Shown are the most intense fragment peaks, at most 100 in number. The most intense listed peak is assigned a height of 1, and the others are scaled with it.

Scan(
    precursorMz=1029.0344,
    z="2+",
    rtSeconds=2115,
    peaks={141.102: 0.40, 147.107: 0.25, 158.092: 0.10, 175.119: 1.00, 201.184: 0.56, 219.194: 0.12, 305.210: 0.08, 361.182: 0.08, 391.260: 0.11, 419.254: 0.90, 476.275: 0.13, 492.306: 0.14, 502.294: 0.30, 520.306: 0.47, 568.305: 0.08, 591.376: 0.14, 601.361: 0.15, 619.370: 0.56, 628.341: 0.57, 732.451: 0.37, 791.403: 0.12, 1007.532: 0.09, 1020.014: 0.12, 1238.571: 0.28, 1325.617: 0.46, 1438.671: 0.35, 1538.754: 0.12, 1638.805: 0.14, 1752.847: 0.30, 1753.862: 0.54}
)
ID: (+304.21)-NTVLSGGTTMYPGIADR
Probability correct: 99%
Next best: none found
Mods: an iTRAQ 8-plex tag on the N-terminus
Molecular formula: C81[13C]7H145N24[15N]O29S
Monoisotopic mass: 2056.0566 Da
Bonds covered: 9 of 16
Precursor neutral mass: 2056.054 Da
Cleavage: one end was not made by the enzyme
Fragment ions:
| m/z | ion |
|---|---|
| 175.119 | y1 |
| 361.182 | y3 |
| 628.341 | y6 |
| 791.403 | y7 |
| 1238.571 | y12 |
| 1325.617 | y13 |
| 1638.805 | y16 |
| 419.254 | b1 |
| 520.306 | b2 |
| 619.370 | b3 |
| 732.451 | b4 |
| 158.092 | y1-NH3 |
| 502.294 | b2-H2O |
| 601.361 | b3-H2O |
| 391.260 | a1 |
| 492.306 | a2 |
| 591.376 | a3 |
| 1020.014 | prec-H2O++ |
| 305.210 | tag ion |

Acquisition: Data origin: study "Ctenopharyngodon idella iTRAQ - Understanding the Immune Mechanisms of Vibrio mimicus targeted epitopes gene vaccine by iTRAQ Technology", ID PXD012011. Organism(s): Ctenopharyngodon idella. Protein cleavage by trypsin. Instrument used: Q Exactive.